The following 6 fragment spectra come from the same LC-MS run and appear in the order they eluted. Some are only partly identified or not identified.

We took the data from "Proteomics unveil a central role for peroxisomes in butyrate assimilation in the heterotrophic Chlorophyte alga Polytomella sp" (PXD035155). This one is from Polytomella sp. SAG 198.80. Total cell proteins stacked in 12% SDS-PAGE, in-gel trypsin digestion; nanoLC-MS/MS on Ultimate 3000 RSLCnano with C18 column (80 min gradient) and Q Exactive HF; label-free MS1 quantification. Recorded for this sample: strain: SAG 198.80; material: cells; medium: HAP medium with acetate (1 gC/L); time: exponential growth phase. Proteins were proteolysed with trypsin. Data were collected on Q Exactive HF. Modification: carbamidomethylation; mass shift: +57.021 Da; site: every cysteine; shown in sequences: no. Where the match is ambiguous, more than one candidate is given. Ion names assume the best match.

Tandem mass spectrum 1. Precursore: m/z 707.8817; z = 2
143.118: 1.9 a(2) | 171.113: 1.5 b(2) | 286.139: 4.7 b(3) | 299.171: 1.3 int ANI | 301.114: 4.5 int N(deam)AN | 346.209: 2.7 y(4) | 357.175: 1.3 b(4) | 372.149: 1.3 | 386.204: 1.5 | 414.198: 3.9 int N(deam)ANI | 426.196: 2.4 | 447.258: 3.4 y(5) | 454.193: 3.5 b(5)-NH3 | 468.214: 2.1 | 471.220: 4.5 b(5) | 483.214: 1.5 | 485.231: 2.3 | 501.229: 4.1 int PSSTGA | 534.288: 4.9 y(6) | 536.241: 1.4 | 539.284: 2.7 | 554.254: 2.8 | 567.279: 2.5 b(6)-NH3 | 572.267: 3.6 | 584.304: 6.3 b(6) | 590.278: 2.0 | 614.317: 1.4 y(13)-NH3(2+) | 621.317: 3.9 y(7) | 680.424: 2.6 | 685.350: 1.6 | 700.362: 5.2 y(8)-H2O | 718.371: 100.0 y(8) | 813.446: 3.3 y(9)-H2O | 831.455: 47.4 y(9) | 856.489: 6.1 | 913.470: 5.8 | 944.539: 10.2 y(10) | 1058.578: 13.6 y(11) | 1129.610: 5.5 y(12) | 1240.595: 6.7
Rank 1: AVN(deam)ANIIPSSTGAAK
Probability: 99%
Not ruled out: none in contention
Mods: deamidation on N3
Error: +1.8 ppm

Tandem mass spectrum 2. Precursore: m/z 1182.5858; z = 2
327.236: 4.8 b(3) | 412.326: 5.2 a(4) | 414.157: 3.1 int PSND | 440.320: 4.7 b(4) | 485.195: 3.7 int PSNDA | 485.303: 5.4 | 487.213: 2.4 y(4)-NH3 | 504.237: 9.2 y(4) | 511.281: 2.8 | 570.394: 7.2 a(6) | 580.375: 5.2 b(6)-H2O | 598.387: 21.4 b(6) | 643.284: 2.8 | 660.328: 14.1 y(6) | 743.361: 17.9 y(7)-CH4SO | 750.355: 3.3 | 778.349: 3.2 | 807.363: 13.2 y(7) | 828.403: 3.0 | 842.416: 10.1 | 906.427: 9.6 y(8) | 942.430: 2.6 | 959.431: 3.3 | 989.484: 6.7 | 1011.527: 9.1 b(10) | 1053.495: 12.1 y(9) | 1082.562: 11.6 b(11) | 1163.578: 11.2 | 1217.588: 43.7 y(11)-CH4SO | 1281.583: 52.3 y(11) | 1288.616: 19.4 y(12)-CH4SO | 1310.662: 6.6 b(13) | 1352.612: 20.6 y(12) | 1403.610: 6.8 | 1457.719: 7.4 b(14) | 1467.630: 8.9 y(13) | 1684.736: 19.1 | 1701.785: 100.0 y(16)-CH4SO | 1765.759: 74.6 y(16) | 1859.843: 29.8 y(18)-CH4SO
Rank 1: KVVISAPSNDAPMFVM(ox)GVNNEK via the M+1 peak
Probability: 90%
Not ruled out: none in contention
Mods: oxidation on M16

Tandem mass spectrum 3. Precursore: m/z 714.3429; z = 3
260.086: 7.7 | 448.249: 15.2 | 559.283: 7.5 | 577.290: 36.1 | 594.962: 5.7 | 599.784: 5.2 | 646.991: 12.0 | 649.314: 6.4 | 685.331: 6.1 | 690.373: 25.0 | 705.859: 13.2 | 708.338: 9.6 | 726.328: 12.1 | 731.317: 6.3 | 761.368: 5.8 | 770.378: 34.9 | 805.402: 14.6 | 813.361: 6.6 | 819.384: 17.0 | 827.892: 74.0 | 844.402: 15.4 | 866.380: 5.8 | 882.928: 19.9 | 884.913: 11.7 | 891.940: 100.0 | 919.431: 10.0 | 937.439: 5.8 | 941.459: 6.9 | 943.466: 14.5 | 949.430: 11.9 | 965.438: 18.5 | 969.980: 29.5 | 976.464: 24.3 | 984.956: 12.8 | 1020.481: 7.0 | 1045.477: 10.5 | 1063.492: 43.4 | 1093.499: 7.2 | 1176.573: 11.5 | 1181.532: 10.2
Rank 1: not identified

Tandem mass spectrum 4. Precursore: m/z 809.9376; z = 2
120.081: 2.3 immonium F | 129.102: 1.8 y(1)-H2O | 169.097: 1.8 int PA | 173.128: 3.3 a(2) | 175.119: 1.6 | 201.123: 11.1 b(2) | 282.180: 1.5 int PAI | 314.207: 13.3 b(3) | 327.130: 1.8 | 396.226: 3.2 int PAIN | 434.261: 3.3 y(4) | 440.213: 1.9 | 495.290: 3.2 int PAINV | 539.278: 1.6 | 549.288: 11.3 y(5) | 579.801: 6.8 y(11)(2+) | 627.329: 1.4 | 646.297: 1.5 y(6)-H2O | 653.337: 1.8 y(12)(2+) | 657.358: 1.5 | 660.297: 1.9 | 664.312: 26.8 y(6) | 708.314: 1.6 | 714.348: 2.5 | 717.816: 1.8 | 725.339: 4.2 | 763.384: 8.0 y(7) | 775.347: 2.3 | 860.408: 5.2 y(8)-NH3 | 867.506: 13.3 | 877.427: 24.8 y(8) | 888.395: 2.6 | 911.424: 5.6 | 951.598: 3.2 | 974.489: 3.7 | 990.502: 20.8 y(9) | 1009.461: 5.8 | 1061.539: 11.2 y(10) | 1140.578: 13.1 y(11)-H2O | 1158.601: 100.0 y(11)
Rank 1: SLLFPAINVN(deam)DSVTK
Probability: 99%
Not ruled out: none in contention
Mods: deamidation on N10
Error: -0.5 ppm

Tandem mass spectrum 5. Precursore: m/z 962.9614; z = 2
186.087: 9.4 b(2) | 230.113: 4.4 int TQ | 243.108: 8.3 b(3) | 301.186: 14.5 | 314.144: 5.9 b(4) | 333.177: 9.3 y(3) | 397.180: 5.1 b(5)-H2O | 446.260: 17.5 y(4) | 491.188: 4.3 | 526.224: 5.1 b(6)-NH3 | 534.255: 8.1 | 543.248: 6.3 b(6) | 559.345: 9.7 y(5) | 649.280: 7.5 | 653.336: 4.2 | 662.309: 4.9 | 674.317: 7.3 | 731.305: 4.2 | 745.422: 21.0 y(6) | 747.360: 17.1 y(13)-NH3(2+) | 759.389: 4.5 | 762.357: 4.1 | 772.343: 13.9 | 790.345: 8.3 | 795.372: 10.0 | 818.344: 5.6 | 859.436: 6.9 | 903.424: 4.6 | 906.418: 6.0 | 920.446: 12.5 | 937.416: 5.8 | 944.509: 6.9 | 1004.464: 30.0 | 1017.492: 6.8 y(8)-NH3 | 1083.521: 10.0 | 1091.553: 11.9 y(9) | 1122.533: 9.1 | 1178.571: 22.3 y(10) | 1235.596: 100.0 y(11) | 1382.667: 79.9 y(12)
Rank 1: NAGATQFGSGW(diox)AWLLADK
Probability: 85%
Not ruled out: something else, 15%
Mods: dioxidation on W11
Error: -1.7 ppm

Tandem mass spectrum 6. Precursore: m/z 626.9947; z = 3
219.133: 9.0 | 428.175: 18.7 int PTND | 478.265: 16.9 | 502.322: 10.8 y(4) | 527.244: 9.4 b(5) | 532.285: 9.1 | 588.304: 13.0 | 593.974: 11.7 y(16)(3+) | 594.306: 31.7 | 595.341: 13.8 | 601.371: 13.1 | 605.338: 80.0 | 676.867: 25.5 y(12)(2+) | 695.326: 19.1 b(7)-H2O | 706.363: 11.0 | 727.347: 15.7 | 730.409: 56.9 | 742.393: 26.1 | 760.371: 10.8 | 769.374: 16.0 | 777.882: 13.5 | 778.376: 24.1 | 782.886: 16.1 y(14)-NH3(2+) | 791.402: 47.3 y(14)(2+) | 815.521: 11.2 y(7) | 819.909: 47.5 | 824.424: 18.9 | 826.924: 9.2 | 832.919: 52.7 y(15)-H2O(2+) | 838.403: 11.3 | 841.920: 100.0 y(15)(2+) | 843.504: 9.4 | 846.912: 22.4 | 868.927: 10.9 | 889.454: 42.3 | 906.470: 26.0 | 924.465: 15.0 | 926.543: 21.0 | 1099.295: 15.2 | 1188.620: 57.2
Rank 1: VPTNDVSVVDLTVLLEK plus a potassium ion in place of a proton (+37.956 Da), site not determined
Probability: 35%
Not ruled out: something else, 65%